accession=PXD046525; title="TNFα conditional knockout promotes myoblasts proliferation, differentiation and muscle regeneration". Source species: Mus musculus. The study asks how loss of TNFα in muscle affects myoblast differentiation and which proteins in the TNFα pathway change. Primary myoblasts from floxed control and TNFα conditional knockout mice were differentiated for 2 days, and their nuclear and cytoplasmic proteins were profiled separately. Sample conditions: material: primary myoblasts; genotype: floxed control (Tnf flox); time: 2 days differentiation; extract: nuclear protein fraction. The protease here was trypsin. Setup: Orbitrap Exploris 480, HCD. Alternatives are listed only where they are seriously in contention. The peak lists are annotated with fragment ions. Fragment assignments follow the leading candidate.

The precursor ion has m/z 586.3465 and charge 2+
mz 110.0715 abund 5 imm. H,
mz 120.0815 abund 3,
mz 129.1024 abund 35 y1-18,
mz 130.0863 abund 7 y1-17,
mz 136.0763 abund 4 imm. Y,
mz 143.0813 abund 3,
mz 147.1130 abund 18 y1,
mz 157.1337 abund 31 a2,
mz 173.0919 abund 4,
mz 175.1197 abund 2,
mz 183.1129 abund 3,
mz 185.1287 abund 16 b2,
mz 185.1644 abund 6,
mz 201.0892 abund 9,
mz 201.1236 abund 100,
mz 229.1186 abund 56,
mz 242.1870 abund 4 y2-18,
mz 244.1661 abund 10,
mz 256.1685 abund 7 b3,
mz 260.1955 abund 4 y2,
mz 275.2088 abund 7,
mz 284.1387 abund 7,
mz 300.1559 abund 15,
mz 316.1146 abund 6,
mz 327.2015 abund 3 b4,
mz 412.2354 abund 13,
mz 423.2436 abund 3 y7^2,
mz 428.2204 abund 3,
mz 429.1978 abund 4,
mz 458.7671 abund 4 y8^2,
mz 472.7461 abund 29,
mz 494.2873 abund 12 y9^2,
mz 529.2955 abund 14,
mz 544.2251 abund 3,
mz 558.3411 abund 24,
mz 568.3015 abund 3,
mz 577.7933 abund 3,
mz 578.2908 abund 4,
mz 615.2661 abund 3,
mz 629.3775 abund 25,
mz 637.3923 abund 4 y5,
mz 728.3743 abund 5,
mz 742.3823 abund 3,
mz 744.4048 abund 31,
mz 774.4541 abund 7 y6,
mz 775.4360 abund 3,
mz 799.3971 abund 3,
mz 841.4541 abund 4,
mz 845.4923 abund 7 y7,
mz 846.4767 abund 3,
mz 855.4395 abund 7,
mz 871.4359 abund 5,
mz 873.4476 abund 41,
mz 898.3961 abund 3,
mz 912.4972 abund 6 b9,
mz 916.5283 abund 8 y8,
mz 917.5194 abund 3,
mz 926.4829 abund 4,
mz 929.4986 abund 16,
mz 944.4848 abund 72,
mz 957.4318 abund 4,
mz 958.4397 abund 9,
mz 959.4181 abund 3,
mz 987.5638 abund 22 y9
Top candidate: AIAAAHTYLLK, probability 99%
Modifications: none
Molecular formula: C55H90N14O14
Precursor mass error: +2.0 ppm
Bond coverage: 7 of 10
Protein: Cartilage-associated protein (Crtap, Q9CYD3)
Species: Mus musculus
Probable co-eluting peptide: DLAEDAPWKK (2+, m/z 586.81): 229.12 is b2 | 275.21 is y2 | 300.16 is b3 | 429.20 is b4 | 544.23 is b5 | 558.34 is y4 | 615.27 is b6 | 629.38 is y5 | 744.40 is y6 | 873.45 is y7 | 898.40 is b8 | 944.48 is y8